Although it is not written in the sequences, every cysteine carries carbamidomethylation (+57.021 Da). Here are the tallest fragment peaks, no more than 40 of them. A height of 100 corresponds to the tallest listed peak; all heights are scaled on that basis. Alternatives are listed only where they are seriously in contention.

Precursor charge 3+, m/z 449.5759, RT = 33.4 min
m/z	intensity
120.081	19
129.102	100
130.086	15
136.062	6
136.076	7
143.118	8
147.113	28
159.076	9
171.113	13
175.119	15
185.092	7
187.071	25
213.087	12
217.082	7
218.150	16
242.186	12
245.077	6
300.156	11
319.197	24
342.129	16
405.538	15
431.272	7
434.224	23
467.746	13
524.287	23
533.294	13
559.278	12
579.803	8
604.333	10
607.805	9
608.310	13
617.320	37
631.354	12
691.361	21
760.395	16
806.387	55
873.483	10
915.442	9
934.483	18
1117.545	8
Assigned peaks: 147.113 (y(1)+) | 218.150 (y(2)+) | 319.197 (y(3)+) | 434.224 (y(4)+) | 533.294 (y(5)+) | 604.333 (y(6)+) | 691.361 (y(7)+) | 806.387 (y(8)+) | 934.483 (y(9)+) | 467.746 (y(9)++) | 524.287 (y(10)++) | 617.320 (y(12)++) | 171.113 (b(2)+) | 300.156 (b(3)+) | 129.102 (y(1)-H2O+) | 130.086 (y(1)-NH3+) | 579.803 (y(11)-H2O++) | 608.310 (y(12)-H2O++) | 143.118 (a(2)+) | 159.076 (SA internal) | 187.071 (GE internal) | 217.082 (DT internal) | 242.186 (LK internal)
Best hit: IGELKDSAVDTAK
Estimated confidence: 0.99
Calculated mass: 1345.7089 Da; Mass error: -2.3 ppm; Matched intensity: 73%; Backbone bonds with an ion: 12 of 12; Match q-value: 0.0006; Observed mass: 1345.706 Da; Residues the ladder does not order: none
Probable co-eluting peptide: MPDELEEAKQR/3 at m/z 449.22, with 175.119 (y(1)+) | 431.272 (y(3)+) | 631.354 (y(5)+) | 760.395 (y(6)+) | 873.483 (y(7)+) | 1117.545 (y(9)+)

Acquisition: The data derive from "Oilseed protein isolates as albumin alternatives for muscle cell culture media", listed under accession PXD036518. Sample details: organism: Brassica napus; material: rapeseed protein isolate; extract: alkaline extraction, acid precipitation, soluble at pH 7.2, ultrafiltration 3 kDa. The protein sample was treated with trypsin for digestion. Instrument: Orbitrap Exploris 480, HCD.